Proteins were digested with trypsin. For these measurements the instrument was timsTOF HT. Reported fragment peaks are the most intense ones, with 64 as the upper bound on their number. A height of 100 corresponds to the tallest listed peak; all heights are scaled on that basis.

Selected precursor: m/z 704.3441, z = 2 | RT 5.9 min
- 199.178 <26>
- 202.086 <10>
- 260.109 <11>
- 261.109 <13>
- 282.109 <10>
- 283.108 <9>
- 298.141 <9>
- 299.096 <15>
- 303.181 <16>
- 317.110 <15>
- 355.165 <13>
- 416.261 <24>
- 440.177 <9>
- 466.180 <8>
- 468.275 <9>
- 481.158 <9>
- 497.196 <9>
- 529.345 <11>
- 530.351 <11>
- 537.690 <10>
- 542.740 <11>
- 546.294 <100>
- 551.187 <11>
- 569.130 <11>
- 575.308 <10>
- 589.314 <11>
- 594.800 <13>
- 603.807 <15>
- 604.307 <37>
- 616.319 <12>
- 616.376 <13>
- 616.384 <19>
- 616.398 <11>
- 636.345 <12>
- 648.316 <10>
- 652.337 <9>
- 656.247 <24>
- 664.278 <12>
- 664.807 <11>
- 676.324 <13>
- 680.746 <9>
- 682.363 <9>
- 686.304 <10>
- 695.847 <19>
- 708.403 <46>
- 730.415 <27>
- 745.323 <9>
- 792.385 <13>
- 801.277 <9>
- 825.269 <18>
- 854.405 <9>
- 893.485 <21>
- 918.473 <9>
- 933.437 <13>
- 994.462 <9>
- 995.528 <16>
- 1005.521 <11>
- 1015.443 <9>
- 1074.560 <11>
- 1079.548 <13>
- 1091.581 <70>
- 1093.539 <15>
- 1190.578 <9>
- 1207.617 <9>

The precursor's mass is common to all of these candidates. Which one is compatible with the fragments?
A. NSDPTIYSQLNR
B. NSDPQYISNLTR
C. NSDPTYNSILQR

C
Matching the b and y ions to the spectrum gives 6 for A, 5 for B and 11 for C.

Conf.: 0.99
Assignments:
303.181 → y2
416.261 → y3
529.345 → y4
616.376 → y5
730.415 → y6
893.485 → y7
1091.581 → y9
546.294 → y9(2+)
603.807 → y10(2+)
202.086 → b2
317.110 → b3
1074.560 → y9-NH3
594.800 → y10-H2O(2+)
299.096 → b3-H2O
497.196 → b5-H2O
676.324 → internal-PTYNSI